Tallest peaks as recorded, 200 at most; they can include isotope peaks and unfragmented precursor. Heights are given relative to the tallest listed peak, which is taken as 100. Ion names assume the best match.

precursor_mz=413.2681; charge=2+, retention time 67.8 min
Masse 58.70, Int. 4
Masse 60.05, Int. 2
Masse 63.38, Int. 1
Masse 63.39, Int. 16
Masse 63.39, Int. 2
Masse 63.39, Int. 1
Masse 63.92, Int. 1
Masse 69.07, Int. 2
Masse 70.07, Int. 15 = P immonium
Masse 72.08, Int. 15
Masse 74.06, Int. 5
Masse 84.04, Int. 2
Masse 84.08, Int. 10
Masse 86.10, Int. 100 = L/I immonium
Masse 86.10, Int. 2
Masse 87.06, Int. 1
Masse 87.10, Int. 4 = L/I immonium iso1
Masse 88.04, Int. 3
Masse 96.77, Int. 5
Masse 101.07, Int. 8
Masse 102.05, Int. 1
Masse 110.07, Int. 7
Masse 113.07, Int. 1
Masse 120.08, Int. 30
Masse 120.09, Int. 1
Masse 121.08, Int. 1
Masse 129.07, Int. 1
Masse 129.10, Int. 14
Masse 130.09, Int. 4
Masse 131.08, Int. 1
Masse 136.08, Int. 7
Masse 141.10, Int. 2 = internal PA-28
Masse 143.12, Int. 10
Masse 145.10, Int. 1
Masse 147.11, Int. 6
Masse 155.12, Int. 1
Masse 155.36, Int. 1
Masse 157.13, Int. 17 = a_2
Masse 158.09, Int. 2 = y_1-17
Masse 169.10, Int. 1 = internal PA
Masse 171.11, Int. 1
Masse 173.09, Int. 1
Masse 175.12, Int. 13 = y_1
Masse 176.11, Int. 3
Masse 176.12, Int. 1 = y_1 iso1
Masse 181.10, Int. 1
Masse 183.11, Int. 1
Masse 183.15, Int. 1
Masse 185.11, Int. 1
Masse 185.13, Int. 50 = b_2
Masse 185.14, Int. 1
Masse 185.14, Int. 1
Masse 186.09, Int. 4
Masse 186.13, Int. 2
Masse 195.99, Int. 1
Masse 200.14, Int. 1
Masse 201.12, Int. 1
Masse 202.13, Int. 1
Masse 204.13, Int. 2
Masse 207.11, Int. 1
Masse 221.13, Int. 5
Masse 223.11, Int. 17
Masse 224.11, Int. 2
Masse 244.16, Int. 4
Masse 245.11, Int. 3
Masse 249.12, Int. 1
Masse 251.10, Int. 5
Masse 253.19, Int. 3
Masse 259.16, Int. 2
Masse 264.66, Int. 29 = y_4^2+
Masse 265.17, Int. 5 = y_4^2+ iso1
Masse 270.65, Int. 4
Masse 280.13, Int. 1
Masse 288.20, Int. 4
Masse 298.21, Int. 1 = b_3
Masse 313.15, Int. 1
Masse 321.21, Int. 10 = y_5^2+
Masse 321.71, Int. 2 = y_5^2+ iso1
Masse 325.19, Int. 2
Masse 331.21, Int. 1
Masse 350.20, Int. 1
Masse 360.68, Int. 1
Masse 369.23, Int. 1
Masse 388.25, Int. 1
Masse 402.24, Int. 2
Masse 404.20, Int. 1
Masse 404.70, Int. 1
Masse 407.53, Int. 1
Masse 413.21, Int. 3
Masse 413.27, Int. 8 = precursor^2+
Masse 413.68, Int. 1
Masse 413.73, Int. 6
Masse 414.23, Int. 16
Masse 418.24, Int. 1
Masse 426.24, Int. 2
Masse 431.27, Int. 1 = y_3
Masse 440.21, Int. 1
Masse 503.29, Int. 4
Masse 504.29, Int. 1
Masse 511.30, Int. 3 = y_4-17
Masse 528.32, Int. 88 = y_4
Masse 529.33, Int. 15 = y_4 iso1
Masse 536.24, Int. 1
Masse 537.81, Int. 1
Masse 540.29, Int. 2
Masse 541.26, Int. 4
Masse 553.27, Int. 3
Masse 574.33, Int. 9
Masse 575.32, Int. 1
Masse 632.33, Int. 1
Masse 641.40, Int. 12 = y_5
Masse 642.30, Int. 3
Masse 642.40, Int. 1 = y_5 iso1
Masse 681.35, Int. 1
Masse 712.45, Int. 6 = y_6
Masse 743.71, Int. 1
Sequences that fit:
* IAIPAK(+57.02)R, probability 50%
Measured neutral mass: 824.522 Da

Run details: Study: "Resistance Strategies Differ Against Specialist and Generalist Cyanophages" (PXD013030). The sample: organism: Synechococcus; treatment: cyanophage infection. Proteins were digested with trypsin. Instrument used: Q Exactive. Fragmentation used: HCD.